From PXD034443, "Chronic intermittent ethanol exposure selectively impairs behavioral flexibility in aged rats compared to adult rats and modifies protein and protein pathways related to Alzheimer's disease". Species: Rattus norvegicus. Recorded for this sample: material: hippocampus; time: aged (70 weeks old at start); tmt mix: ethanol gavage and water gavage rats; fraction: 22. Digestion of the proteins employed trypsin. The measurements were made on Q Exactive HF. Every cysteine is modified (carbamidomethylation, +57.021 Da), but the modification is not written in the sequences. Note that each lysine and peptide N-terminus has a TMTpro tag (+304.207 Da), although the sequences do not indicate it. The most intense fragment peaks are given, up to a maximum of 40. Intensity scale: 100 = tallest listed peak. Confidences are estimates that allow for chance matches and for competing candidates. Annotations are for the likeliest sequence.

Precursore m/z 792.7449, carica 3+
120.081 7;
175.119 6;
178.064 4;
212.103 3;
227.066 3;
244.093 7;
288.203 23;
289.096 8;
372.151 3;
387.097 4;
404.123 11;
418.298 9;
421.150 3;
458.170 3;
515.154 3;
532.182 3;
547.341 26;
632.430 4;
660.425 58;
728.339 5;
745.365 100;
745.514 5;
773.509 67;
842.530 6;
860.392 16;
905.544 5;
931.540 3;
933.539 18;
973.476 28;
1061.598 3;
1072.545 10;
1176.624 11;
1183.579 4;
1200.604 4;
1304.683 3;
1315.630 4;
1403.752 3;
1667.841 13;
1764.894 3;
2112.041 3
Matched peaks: {"y1": 175.119, "int(PN)": 212.103, "int(QD)": 244.093, "y2": 288.203, "int(CQ)": 289.096, "int(QDQ)": 372.151, "int(CQD)": 404.123, "b1": 418.298, "int(DPNM)": 458.170, "int(CQDQ)": 532.182, "b2": 547.341, "a3": 632.430, "b3": 660.425, "y6-NH3": 728.339, "y6": 745.365, "a4": 745.514, "b4": 773.509, "y7": 860.392, "a5": 905.544, "b5": 933.539, "y8": 973.476, "b6": 1061.598, "y9": 1072.545, "b7": 1176.624, "y10-NH3": 1183.579, "y10": 1200.604, "b8": 1304.683, "y11": 1315.630, "b9": 1403.752}
ID: IELLCQDQVLDPNMDLR [very strong, 99%]
PTMs: only the fixed ones
Molecular formula: C95[13C]7H171N25[15N]2O33S2
Mass error: -0.9 ppm
Bond coverage: 13 of 16
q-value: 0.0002
Precursor neutral mass: 2375.213 Da
Residues whose order the peaks leave open: P12-D15